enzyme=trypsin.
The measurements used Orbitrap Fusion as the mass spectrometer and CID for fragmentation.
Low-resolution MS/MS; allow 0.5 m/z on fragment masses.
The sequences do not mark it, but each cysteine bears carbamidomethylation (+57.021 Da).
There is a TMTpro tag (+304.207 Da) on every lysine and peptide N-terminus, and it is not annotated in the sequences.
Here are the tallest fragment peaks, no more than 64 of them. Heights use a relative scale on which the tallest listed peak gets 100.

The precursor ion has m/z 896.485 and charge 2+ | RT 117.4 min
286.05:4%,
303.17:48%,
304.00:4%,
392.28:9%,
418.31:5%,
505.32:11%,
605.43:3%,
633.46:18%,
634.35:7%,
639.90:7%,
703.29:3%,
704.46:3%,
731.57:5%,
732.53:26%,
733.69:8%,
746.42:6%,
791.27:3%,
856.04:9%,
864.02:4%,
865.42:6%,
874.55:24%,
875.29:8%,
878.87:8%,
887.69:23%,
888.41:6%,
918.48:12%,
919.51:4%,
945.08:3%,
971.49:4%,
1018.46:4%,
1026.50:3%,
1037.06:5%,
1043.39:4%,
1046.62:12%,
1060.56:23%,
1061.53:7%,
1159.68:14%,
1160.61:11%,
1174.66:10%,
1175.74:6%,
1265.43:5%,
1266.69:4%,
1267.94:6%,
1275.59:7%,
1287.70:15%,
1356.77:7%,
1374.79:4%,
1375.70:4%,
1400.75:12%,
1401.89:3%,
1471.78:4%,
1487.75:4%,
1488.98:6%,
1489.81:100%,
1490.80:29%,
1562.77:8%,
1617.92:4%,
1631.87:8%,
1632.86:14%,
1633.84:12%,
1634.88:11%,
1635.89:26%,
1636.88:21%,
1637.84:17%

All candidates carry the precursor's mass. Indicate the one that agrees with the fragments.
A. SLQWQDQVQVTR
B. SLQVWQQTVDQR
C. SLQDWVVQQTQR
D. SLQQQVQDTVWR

Answer: B

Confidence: almost certain
Labelled peaks: y2 303.17 | b1 392.28 | y3 418.31 | b2 505.32 | a3 605.43 | b3 633.46 | b3 13C 634.35 | b4 732.53 | b4 13C 733.69 | y6 746.42 | y7 874.55 | parent-H2O²⁺ 887.69 | b5 918.48 | b5 13C 919.51 | b6 1046.62 | y8 1060.56 | y8 13C 1061.53 | y9 1159.68 | y9 13C 1160.61 | b7 1174.66 | b7 13C 1175.74 | b8 1275.59 | y10 1287.70 | b9-H2O 1356.77 | b9 1374.79 | b9 13C 1375.70 | y11 1400.75 | y11 13C 1401.89 | b10-H2O 1471.78 | b10 1489.81 | b10 13C 1490.80 | b11 1617.92